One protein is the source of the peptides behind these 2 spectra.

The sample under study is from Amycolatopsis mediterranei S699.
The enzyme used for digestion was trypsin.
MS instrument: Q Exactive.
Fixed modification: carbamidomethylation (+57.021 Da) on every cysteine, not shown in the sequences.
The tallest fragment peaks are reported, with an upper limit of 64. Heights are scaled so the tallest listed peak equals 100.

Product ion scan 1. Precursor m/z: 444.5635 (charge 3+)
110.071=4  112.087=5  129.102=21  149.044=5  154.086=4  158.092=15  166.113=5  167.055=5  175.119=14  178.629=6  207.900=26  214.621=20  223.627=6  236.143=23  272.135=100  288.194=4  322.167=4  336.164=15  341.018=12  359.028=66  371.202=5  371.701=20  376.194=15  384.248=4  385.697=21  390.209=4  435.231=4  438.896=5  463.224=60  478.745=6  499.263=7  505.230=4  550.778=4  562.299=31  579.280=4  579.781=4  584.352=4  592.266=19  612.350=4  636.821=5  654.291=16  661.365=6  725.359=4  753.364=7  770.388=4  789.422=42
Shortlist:
* RRDDGAVVSSGGR, 99%
Matched peaks: imm. R-17 112.087; y(1)-17 158.092; y(1) 175.119; b(3)^2 214.621; b(4)^2 272.135; b(6)^2 336.164; y(4) 376.194; b(7)^2 385.697; b(8)^2 435.231; y(5) 463.224; b(9)^2 478.745; b(11)^2 550.778; y(6) 562.299; b(12)^2 579.280; y(12)-17^2 579.781; b(6)-17 654.291; y(7) 661.365; b(7)-17 753.364; b(7) 770.388; y(9) 789.422

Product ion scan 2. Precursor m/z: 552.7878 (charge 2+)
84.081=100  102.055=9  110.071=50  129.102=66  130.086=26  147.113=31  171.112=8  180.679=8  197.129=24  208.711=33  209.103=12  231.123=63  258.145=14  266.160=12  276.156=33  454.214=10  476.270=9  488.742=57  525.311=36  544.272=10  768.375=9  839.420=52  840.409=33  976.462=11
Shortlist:
* KHAYETVEK, 99%
Matched peaks: imm. K-17 84.081; imm. E 102.055; imm. H 110.071; y(1)-18 129.102; y(1)-17 130.086; y(1) 147.113; int HA 209.103; y(2)-18 258.145; b(2) 266.160; y(2) 276.156; y(4) 476.270; y(8)^2 488.742; precursor-17^2 544.272; y(6) 768.375; y(7) 839.420; y(8) 976.462

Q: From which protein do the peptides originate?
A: Phosphoribosylamine--glycine ligase (purD, A0A9R0P7T9).

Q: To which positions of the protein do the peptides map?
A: RRDDGAVVSSGGR (358-370), KHAYETVEK (386-394).

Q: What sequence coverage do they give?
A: Coverage 5% (22/424 residues).